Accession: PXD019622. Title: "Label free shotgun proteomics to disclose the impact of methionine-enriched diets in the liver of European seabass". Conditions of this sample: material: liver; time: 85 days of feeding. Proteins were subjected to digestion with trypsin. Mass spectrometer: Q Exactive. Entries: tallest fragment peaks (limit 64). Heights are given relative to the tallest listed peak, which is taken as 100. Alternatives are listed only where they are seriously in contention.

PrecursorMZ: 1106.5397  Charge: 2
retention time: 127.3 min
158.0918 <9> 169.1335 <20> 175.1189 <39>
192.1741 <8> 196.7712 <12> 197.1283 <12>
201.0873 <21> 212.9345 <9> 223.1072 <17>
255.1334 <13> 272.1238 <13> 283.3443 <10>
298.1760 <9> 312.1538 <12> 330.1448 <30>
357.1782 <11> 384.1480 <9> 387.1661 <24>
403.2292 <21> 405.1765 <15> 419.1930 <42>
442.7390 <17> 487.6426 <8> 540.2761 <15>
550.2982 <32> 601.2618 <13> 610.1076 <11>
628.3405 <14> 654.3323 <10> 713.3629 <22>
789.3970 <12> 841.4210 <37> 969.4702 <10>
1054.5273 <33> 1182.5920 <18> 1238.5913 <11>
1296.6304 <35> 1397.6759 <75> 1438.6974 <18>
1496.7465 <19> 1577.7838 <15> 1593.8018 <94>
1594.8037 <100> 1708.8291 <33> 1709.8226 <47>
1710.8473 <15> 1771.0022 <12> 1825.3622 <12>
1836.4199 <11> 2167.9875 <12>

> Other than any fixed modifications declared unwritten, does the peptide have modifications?
No modifications to list.

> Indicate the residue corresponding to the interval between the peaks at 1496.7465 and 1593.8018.
A gap of 97.0553 fits proline (P), residue mass 97.0528.

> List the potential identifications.
EAFGVDPVTNQNVQYFLDR
Estimated confidence: very strong

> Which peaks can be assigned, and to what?
1594.8037 (y13 iso1) | 1593.8018 (y13) | 1397.6759 (y11) | 1709.8226 (y14 iso1) | 419.1930 (FGVD internal) | 175.1189 (y1) | 841.4210 (y6) | 1296.6304 (y10) | 1708.8291 (y14) | 1054.5273 (y8) | 550.2982 (y4) | 330.1448 (b3-H2O) | 387.1661 (b4-H2O) | 713.3629 (y5) | 403.2292 (y3) | 201.0873 (b2) | 169.1335 (PV-CO internal) | 1496.7465 (y12) | 1182.5920 (y9) | 540.2761 (PVTNQ internal) | 405.1765 (b4) | 272.1238 (GVD internal) | 601.2618 (b6-H2O) | 197.1283 (PV internal) | 312.1538 (VDP internal) | 298.1760 (PVT internal) | 158.0918 (y1-NH3)

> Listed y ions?
y1, y3, y4, y5, y6, y8, y9, y10, y11, y12, y13 and y14.

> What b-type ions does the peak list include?
b2 and b4.

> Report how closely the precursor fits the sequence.
Compared with the calculated m/z (1106.5371), the error amounts to +2.3 ppm.